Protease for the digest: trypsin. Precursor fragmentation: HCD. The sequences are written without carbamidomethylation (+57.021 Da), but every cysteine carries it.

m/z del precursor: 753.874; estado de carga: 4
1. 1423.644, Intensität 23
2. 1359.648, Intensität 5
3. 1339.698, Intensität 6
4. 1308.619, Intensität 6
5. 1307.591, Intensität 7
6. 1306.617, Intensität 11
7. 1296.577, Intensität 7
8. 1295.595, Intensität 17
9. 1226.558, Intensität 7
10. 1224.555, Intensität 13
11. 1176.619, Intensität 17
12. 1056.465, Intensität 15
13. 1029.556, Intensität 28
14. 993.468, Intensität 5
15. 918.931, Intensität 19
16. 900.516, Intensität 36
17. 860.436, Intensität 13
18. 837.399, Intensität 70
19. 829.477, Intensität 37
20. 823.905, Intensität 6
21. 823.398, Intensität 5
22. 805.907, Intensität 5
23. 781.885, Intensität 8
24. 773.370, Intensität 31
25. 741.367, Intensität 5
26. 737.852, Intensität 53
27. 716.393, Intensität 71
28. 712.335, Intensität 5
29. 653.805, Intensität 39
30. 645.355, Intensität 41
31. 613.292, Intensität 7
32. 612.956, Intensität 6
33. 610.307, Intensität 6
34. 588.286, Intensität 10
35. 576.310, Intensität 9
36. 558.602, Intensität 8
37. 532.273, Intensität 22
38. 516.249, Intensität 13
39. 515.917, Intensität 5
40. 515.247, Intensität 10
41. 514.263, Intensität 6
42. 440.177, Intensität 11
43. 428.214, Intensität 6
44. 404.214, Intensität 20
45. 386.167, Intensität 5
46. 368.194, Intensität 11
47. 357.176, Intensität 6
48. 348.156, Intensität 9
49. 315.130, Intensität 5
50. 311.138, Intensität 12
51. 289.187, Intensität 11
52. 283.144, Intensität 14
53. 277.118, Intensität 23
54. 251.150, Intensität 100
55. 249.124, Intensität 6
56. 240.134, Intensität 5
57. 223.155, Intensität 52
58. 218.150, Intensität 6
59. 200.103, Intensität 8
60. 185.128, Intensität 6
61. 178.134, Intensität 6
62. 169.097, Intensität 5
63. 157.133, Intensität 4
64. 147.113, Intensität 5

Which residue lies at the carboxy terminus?
The residue is lysine (K).

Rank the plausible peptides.
HLPLDFHPM[+15.9949]AMPAAQYFEAIALQDAAK 0.90 or HLPLDFHPMAM[+15.9949]PAAQYFEAIALQDAAK 0.05

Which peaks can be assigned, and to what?
147.113 y1 | 157.133 int(AI-CO) | 169.097 int(PA) | 185.128 int(AI) | 200.103 int(AQ) | 218.150 y2 | 223.155 a2 | 240.134 int(PAA) | 249.124 int(FE-CO) | 251.150 b2 | 277.118 int(FE) | 283.144 int(YF-CO) | 289.187 y3 | 311.138 int(YF) | 315.130 int(QDA) | 348.156 int(FEA) | 357.176 int(LQD) | 368.194 int(PAAQ) | 386.167 int(QDAA) | 404.214 y4 | 428.214 int(ALQD) | 514.263 y5-H2O | 515.247 y5-NH3 | 515.917 b14 3+ | 532.273 y5 | 558.602 b15 3+ | 576.310 b5 | 588.286 b10 2+ | 612.956 b16 3+ | 613.292 b16 3+ 13C | 645.355 y6 | 653.805 b11 2+ | 716.393 y7 | 737.852 b13 2+ | 773.370 b14 2+ | 829.477 y8 | 837.399 b15 2+ | 860.436 b7 | 900.516 y9 | 918.931 b16 2+ | 1029.556 y10 | 1176.619 y11 | 1306.617 b11 | 1339.698 y12